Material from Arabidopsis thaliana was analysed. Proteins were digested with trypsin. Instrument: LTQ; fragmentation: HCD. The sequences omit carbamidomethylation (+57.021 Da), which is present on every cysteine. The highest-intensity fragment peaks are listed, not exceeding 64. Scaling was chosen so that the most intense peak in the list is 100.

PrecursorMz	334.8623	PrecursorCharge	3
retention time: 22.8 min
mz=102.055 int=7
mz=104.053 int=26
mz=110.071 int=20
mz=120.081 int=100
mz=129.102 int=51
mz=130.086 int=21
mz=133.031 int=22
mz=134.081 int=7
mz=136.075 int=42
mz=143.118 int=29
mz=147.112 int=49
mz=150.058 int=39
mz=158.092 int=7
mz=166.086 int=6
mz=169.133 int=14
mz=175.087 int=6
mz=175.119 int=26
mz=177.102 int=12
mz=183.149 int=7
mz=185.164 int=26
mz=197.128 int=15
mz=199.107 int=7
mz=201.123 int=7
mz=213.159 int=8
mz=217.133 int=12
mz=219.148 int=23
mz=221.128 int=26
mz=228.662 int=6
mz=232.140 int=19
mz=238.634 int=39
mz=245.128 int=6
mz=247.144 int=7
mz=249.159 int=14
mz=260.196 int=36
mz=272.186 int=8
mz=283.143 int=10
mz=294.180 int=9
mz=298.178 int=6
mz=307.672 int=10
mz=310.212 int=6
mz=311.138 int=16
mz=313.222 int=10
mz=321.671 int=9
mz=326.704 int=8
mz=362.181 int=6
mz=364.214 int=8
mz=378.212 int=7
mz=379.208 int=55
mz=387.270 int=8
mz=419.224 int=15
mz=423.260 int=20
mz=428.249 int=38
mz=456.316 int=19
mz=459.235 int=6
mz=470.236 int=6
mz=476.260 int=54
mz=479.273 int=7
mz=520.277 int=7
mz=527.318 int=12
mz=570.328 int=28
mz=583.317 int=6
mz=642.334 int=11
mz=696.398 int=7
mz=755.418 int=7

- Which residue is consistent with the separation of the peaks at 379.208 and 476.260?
  Observed difference: 97.052. Matching residue: proline (P). Residue mass: 97.053.

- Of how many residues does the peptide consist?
  Number of residues: 9.

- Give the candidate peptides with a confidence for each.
  * KAIDVPFGR (prob. 99%)

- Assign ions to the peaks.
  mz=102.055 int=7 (unassigned)
mz=104.053 int=26 (unassigned)
mz=110.071 int=20 (unassigned)
mz=120.081 int=100 (immonium F)
mz=129.102 int=51 (unassigned)
mz=130.086 int=21 (unassigned)
mz=133.031 int=22 (unassigned)
mz=134.081 int=7 (unassigned)
mz=136.075 int=42 (unassigned)
mz=143.118 int=29 (unassigned)
mz=147.112 int=49 (unassigned)
mz=150.058 int=39 (unassigned)
mz=158.092 int=7 (y1-NH3)
mz=166.086 int=6 (unassigned)
mz=169.133 int=14 (unassigned)
mz=175.087 int=6 (unassigned)
mz=175.119 int=26 (y1)
mz=177.102 int=12 (unassigned)
mz=183.149 int=7 (unassigned)
mz=185.164 int=26 (unassigned)
mz=197.128 int=15 (unassigned)
mz=199.107 int=7 (unassigned)
mz=201.123 int=7 (unassigned)
mz=213.159 int=8 (unassigned)
mz=217.133 int=12 (unassigned)
mz=219.148 int=23 (unassigned)
mz=221.128 int=26 (unassigned)
mz=228.662 int=6 (unassigned)
mz=232.140 int=19 (y2)
mz=238.634 int=39 (y4++)
mz=245.128 int=6 (unassigned)
mz=247.144 int=7 (unassigned)
mz=249.159 int=14 (unassigned)
mz=260.196 int=36 (unassigned)
mz=272.186 int=8 (unassigned)
mz=283.143 int=10 (unassigned)
mz=294.180 int=9 (unassigned)
mz=298.178 int=6 (unassigned)
mz=307.672 int=10 (unassigned)
mz=310.212 int=6 (unassigned)
mz=311.138 int=16 (unassigned)
mz=313.222 int=10 (b3)
mz=321.671 int=9 (unassigned)
mz=326.704 int=8 (unassigned)
mz=362.181 int=6 (y3-NH3)
mz=364.214 int=8 (unassigned)
mz=378.212 int=7 (unassigned)
mz=379.208 int=55 (y3)
mz=387.270 int=8 (unassigned)
mz=419.224 int=15 (unassigned)
mz=423.260 int=20 (unassigned)
mz=428.249 int=38 (b4)
mz=456.316 int=19 (unassigned)
mz=459.235 int=6 (y4-NH3)
mz=470.236 int=6 (unassigned)
mz=476.260 int=54 (y4)
mz=479.273 int=7 (unassigned)
mz=520.277 int=7 (unassigned)
mz=527.318 int=12 (b5)
mz=570.328 int=28 (unassigned)
mz=583.317 int=6 (unassigned)
mz=642.334 int=11 (unassigned)
mz=696.398 int=7 (unassigned)
mz=755.418 int=7 (unassigned)